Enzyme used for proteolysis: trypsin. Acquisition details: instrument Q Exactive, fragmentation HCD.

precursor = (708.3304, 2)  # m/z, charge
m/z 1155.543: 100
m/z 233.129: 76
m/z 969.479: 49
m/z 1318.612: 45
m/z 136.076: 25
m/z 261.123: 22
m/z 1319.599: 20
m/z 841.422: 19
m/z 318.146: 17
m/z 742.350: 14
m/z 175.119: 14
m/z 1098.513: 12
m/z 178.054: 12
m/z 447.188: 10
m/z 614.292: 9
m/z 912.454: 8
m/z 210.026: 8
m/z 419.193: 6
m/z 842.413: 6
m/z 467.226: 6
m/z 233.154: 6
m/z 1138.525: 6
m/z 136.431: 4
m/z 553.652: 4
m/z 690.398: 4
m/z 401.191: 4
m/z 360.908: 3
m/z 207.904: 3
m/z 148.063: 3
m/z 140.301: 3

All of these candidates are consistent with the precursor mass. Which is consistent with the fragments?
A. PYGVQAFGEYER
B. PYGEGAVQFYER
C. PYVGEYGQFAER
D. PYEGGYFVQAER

B: PYGEGAVQFYER. How many b and y ions match? 7 for A, 13 for B, 4 for C and 7 for D.

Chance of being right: 0.99
Matched peaks: y10 (1155.54), a2 (233.13), y8 (969.48), y11 (1318.61), imm Y (136.08), b2 (261.12), y6 (841.42), b3 (318.15), y5 (742.35), y1 (175.12), y9 (1098.51), b4 (447.19), y4 (614.29), y7 (912.45), a4 (419.19), y3 (467.23), y10-NH3 (1138.53)